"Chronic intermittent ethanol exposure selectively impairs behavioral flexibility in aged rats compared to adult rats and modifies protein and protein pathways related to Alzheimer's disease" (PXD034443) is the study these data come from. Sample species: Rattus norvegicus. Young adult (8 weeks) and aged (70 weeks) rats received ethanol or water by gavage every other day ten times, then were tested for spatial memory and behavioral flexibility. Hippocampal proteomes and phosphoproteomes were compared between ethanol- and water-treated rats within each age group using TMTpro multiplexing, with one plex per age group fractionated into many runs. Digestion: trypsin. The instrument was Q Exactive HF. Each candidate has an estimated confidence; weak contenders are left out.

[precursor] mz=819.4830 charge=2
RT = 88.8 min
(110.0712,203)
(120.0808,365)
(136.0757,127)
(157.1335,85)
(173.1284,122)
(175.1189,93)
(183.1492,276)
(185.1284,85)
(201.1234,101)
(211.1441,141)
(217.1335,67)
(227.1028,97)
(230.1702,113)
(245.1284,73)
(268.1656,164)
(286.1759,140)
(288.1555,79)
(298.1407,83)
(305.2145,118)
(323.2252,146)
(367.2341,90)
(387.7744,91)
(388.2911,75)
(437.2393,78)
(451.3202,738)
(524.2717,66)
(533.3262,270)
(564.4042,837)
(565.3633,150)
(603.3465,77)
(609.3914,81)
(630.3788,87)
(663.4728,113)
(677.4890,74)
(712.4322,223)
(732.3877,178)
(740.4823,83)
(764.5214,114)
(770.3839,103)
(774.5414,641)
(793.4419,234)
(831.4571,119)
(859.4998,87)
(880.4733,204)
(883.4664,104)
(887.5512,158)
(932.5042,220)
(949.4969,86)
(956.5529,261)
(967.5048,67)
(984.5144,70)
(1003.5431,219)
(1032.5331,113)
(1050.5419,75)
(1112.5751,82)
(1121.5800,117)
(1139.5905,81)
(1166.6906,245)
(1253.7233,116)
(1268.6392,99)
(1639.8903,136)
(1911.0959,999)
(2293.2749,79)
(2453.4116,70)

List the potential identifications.
AITVSPIPFFNK(tmtpro) (99%)

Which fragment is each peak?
{"451.3202": "y1", "120.0808": "imm(F)", "956.5529": "y5", "1166.6906": "y7", "712.4322": "y3", "268.1656": "b3-H2O", "565.3633": "y2", "286.1759": "b3", "305.2145": "intact tag", "1253.7233": "y8", "367.2341": "b4-H2O", "859.4998": "y4", "157.1335": "a2", "185.1284": "b2", "288.1555": "int(TVS)"}

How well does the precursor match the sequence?
The calculated m/z equals 819.4829; accordingly, the error equals +0.1 ppm.